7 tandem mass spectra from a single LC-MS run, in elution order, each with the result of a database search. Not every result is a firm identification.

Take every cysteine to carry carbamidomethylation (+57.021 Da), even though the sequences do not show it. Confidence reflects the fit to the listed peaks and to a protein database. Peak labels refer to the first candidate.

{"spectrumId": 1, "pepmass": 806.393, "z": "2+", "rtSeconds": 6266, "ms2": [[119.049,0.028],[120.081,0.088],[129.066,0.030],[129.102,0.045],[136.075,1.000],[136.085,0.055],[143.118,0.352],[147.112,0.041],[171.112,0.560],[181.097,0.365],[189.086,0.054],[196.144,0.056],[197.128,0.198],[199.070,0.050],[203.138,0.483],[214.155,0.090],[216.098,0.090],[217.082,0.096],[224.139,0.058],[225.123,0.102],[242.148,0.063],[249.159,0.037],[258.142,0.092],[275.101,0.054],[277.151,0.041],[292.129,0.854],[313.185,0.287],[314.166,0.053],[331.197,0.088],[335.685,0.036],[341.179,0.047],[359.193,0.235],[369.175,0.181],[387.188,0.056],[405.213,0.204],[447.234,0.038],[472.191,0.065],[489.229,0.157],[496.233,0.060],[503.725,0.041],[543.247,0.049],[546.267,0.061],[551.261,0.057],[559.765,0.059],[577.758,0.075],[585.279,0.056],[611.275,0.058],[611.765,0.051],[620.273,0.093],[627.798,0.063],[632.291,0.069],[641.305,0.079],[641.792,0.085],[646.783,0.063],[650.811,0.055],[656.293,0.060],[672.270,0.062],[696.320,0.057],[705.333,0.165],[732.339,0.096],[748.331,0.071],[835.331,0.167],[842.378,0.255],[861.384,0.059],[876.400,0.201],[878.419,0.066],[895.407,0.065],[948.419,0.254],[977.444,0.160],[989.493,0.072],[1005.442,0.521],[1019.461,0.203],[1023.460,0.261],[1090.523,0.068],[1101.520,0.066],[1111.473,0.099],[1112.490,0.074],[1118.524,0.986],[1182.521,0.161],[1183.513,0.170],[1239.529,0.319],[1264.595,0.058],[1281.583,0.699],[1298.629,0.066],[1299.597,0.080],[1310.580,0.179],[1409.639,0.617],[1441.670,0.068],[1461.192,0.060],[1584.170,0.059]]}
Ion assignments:
m/z 147.112: y1+
m/z 129.102: y1-H2O+
m/z 258.142: y2-H2O+
m/z 387.188: y3-H2O+
m/z 489.229: y4-NH3+
m/z 136.075: immonium Y
Assignment: NSEYLEKKNTEEK
Match probability: 50%

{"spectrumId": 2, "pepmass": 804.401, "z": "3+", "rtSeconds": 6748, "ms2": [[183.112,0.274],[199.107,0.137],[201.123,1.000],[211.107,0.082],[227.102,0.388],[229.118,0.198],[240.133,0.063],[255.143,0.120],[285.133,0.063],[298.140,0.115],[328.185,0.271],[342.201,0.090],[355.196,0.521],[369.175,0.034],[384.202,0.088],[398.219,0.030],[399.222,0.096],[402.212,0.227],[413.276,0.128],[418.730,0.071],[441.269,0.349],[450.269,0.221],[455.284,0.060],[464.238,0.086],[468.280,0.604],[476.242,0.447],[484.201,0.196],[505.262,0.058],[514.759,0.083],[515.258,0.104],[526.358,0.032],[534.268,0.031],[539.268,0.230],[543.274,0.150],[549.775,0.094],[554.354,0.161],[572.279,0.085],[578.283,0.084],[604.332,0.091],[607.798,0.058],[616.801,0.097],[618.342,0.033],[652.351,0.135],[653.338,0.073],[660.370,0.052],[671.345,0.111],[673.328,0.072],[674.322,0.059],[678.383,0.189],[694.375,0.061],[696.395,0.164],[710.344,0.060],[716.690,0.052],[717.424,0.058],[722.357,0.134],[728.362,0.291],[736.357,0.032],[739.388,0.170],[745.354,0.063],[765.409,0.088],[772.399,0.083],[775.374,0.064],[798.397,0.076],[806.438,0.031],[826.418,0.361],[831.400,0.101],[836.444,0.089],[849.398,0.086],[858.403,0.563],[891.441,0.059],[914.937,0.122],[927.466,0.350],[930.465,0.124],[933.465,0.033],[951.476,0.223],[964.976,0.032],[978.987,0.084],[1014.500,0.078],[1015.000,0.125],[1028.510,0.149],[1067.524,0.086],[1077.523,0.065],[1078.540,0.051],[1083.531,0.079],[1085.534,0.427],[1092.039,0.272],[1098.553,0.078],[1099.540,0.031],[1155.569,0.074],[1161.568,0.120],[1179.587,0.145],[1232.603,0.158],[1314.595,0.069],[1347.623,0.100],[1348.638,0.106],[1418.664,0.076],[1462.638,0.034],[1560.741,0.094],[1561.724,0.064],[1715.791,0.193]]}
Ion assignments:
m/z 255.143: y2+
m/z 402.212: y3+
m/z 539.268: y4+
m/z 652.351: y5+
m/z 739.388: y6+
m/z 826.418: y7+
m/z 927.466: y8+
m/z 464.238: y8++
m/z 1028.510: y9+
m/z 514.759: y9++
m/z 1085.534: y10+
m/z 543.274: y10++
m/z 1232.603: y11+
m/z 616.801: y11++
m/z 1347.623: y12+
m/z 674.322: y12++
m/z 1418.664: y13+
m/z 745.354: y14++
m/z 1715.791: y16+
m/z 858.403: y16++
m/z 914.937: y17++
m/z 978.987: y18++
m/z 1092.039: y20++
m/z 728.362: y20+++
m/z 229.118: b2+
m/z 696.395: b6+
m/z 1179.587: b11+
m/z 384.202: y3-H2O+
m/z 1067.524: y10-H2O+
m/z 534.268: y10-H2O++
m/z 607.798: y11-H2O++
m/z 736.357: y14-H2O++
m/z 849.398: y16-H2O++
m/z 1083.531: y20-NH3++
m/z 211.107: b2-H2O+
m/z 678.383: b6-H2O+
m/z 1161.568: b11-H2O+
m/z 201.123: a2+
m/z 798.397: precursor-H2O+++
m/z 199.107: internal PE-CO
m/z 227.102: internal PE
m/z 285.133: internal HF
m/z 298.140: internal PEA
m/z 355.196: internal PEK
m/z 369.175: internal PEAA
m/z 398.219: internal LHF
m/z 468.280: internal PEKL
m/z 484.201: internal PEAAD
m/z 694.375: internal PEKLPE
m/z 515.258: y9++ iso1
m/z 1348.638: y12+ iso1
Assignment: EVPEKLPEAADFGTTSSLHFVH
Match probability: 99%
Modified residues: none | Calculated mass: 2410.1805 Da | Backbone bonds with an ion: 17 of 21

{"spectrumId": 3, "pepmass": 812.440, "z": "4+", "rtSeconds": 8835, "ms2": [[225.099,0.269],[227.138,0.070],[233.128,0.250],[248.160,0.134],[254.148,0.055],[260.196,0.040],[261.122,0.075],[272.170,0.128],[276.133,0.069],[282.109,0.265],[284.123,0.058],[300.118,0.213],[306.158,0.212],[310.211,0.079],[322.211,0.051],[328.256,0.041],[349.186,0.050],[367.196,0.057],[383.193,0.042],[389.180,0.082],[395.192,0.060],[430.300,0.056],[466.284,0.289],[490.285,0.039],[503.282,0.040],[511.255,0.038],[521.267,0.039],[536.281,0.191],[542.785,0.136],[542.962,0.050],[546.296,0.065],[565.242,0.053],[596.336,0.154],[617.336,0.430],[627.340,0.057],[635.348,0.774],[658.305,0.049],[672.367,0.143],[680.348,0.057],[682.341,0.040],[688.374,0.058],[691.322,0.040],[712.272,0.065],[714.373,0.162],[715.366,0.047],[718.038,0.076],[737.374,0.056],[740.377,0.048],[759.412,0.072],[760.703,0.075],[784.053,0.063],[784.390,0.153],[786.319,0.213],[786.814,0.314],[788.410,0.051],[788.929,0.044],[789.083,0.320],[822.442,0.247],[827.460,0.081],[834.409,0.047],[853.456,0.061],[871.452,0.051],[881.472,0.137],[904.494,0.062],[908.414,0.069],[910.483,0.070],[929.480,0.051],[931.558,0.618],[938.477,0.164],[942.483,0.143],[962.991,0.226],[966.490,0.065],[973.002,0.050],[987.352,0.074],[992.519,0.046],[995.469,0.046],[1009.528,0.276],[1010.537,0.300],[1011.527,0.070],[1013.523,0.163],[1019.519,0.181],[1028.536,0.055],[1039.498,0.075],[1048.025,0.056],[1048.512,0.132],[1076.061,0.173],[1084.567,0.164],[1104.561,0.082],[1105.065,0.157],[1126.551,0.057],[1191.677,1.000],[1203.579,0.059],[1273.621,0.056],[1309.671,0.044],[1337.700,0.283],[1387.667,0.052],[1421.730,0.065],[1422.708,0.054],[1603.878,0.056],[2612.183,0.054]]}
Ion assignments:
m/z 248.160: y2+
m/z 490.285: y4+
m/z 627.340: y5+
m/z 714.373: y6+
m/z 827.460: y7+
m/z 942.483: y8+
m/z 1013.523: y9+
m/z 1084.567: y10+
m/z 542.785: y10++
m/z 1337.700: y13+
m/z 788.410: y15++
m/z 1019.519: y19++
m/z 1076.061: y20++
m/z 789.083: y22+++
m/z 1421.730: y14-NH3+
m/z 871.452: y17-H2O++
m/z 929.480: y18-NH3++
Assignment: KNSPLVSRLTLYDIAHTPGVAADLSHIETK
Match probability: 90%
Modified residues: none | Calculated mass: 3245.7408 Da | Backbone bonds with an ion: 13 of 29
Probably mixed in: HSPTLVPTATKPDAVQPDSLPYPQYLAVIK [z=4] - b2+ 225.099, y2+ 260.196, y4+ 430.300, b5+ 536.281, b6+ 635.348, y8+ 931.558, y10+ 1191.677, y14+ 1603.878

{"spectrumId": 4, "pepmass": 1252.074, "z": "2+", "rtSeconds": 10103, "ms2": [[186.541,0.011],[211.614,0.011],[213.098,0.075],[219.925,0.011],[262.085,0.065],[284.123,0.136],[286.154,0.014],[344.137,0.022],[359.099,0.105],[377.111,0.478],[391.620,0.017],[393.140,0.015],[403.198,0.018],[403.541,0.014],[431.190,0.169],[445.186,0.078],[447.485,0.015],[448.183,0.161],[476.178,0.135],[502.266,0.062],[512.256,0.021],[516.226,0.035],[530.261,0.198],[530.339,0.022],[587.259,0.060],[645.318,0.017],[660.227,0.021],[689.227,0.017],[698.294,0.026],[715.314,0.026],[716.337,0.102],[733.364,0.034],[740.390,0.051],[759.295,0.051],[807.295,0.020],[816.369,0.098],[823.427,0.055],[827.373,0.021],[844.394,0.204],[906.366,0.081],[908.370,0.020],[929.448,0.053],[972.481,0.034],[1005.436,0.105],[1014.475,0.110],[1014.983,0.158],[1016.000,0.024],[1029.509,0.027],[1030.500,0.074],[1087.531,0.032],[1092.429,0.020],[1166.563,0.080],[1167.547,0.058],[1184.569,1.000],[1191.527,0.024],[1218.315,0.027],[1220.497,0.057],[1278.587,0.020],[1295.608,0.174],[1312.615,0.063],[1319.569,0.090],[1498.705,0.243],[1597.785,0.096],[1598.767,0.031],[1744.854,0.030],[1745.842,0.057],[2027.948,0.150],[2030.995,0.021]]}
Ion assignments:
m/z 213.098: y2+
m/z 344.137: y3+
m/z 445.186: y4+
m/z 516.226: y5+
m/z 587.259: y6+
m/z 715.314: y7+
m/z 816.369: y8+
m/z 929.448: y9+
m/z 1030.500: y10+
m/z 1087.531: y11+
m/z 1184.569: y12+
m/z 1312.615: y13+
m/z 1498.705: y14+
m/z 1597.785: y15+
m/z 1744.854: y16+
m/z 2027.948: y19+
m/z 1014.475: y19++
m/z 262.085: b2+
m/z 377.111: b3+
m/z 476.178: b4+
m/z 759.295: b7+
m/z 906.366: b8+
m/z 1005.436: b9+
m/z 1191.527: b10+
m/z 1319.569: b11+
m/z 698.294: y7-NH3+
m/z 1166.563: y12-H2O+
m/z 1167.547: y12-NH3+
m/z 1295.608: y13-NH3+
m/z 359.099: b3-H2O+
m/z 448.183: a4+
m/z 284.123: internal PGE
m/z 286.154: internal VW
m/z 431.190: internal PGEF
m/z 530.261: internal PGEFV
m/z 716.337: internal PGEFVW
m/z 1014.983: y19++ iso1
Assignment: CTDVPGEFVWQPGTLTQAATMGH
Match probability: 99%
Modified residues: only the fixed ones | Calculated mass: 2502.1308 Da | Backbone bonds with an ion: 18 of 22

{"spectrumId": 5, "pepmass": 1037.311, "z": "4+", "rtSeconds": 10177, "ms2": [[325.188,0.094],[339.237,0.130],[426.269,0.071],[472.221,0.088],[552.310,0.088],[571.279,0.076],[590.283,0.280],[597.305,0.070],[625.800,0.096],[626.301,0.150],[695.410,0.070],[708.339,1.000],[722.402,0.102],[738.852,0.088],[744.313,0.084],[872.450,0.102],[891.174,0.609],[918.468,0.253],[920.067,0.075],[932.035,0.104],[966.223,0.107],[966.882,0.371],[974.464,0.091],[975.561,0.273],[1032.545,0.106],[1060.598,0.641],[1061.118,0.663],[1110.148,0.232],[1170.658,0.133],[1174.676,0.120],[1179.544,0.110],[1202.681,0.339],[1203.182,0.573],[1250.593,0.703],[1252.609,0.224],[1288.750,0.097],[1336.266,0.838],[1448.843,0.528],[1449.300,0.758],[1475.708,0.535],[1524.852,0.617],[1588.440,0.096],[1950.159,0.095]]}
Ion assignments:
m/z 1170.658: y10+
m/z 1524.852: y14+
m/z 932.035: y17++
m/z 975.561: y18++
m/z 1060.598: y20++
m/z 1110.148: y21++
m/z 1202.681: y23++
m/z 1336.266: y26++
m/z 891.174: y26+++
m/z 1448.843: y28++
m/z 966.223: y28+++
m/z 708.339: b7+
m/z 918.468: b9+
m/z 1179.544: b11+
m/z 590.283: b11++
m/z 1250.593: b12+
m/z 625.800: b12++
m/z 1475.708: b14+
m/z 325.188: internal PLN
m/z 339.237: internal PLK
m/z 426.269: internal SPLK
m/z 472.221: internal PLNM(ox)
m/z 552.310: internal PGLGQV
m/z 1203.182: y23++ iso1
Assignment: SVAQHGQPLNM(ox)APQPGLGQVGISPLKPGTVSQQALQNLLR
Match probability: 90%
Modified residues: oxidation on M11 | Calculated mass: 4145.2168 Da | Backbone bonds with an ion: 12 of 39

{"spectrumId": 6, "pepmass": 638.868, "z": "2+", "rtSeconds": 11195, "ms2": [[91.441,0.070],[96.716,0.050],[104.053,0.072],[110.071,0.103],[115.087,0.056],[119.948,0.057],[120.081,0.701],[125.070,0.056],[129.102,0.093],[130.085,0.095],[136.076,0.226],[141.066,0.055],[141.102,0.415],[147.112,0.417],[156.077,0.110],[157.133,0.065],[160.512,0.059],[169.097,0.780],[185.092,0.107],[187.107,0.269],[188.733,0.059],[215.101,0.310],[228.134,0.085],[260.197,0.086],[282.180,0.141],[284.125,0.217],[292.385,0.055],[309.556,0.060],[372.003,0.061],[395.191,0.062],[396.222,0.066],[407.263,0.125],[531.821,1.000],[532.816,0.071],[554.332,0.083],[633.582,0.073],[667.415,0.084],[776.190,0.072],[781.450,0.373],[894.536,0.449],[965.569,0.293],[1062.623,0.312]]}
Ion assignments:
m/z 147.112: y1+
m/z 260.197: y2+
m/z 407.263: y3+
m/z 554.332: y4+
m/z 667.415: y5+
m/z 781.450: y6+
m/z 894.536: y7+
m/z 965.569: y8+
m/z 1062.623: y9+
m/z 531.821: y9++
m/z 215.101: b2+
m/z 129.102: y1-H2O+
m/z 130.085: y1-NH3+
m/z 187.107: a2+
m/z 141.102: internal PA-CO
m/z 169.097: internal PA
m/z 228.134: internal IN
m/z 282.180: internal PAI
m/z 396.222: internal PAIN
m/z 120.081: immonium F
Assignment: VDPAINLFFLK
Match probability: 99%
Modified residues: none | Calculated mass: 1275.7227 Da | Backbone bonds with an ion: 9 of 10

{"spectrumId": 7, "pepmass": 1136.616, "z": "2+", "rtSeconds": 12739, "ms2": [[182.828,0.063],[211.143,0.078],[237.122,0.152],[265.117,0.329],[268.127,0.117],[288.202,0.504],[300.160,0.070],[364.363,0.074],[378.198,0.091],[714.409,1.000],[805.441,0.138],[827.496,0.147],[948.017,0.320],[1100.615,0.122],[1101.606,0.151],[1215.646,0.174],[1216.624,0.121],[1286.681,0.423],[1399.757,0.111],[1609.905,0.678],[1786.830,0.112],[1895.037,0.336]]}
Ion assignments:
m/z 288.202: y2+
m/z 714.409: y6+
m/z 827.496: y7+
m/z 1100.615: y9+
m/z 1215.646: y10+
m/z 1286.681: y11+
m/z 1399.757: y12+
m/z 1609.905: y14+
m/z 805.441: y14++
m/z 1895.037: y17+
m/z 948.017: y17++
m/z 265.117: b2+
m/z 378.198: b3+
m/z 237.122: a2+
m/z 211.143: internal LP
Assignment: TYLPTSPLLADCIIPITDIR
Match probability: 99%
Modified residues: only the fixed ones | Calculated mass: 2271.2185 Da | Backbone bonds with an ion: 10 of 19

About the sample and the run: Organism: Homo sapiens. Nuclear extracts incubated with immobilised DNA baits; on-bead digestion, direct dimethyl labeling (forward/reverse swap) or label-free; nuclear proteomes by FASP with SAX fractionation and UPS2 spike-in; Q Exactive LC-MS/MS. Sample conditions: strain: K562; treatment: none (nuclear proteome); extract: nuclear extract, FASP digest; method: label-free, SAX fractionation; fraction: SAX pH 4. Acquired with HCD fragmentation.